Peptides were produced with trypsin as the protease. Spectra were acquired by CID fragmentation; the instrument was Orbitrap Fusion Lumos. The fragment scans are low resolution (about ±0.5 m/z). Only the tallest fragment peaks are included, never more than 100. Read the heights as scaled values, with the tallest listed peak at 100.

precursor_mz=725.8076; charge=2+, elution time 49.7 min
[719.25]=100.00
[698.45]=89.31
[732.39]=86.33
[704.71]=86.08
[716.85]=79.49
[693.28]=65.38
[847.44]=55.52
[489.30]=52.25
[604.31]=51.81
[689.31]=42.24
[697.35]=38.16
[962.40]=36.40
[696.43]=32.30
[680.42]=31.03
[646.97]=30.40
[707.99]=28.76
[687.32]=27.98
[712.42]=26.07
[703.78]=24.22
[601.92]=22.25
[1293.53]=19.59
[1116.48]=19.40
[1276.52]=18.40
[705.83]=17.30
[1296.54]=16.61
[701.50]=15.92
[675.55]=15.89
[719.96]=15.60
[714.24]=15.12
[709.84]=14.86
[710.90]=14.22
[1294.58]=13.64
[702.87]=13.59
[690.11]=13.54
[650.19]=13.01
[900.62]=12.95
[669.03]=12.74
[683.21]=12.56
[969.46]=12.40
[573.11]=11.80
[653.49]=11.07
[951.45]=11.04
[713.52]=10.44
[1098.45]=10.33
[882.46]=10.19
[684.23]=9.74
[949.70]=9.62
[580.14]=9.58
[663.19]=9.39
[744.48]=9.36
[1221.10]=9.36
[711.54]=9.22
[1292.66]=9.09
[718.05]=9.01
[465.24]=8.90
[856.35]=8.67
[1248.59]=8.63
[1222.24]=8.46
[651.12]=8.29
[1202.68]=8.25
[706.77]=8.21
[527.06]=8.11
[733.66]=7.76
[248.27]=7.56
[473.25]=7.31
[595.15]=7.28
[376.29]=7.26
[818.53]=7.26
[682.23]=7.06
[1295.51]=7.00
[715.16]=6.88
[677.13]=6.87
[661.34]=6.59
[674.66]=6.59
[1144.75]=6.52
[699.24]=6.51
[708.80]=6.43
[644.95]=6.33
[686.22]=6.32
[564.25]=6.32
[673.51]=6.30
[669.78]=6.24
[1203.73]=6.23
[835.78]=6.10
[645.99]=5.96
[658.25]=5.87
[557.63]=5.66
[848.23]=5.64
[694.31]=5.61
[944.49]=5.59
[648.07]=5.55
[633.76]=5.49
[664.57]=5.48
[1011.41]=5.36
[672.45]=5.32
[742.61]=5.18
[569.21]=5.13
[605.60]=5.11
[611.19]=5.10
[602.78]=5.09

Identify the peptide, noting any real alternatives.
{"(tmt)-GSDDDYSFC(cam)R": "99%"}

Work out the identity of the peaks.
{"y3-NH3": 465.24, "b3": 489.30, "y4": 569.21, "b4": 604.31, "parent-H2O^2": 716.85, "b5": 719.25, "y5": 732.39, "y6": 847.44, "b6": 882.46, "y7-H2O": 944.49, "b7-H2O": 951.45, "y7": 962.40, "b7": 969.46, "b8-H2O": 1098.45, "b8": 1116.48, "b9": 1276.52}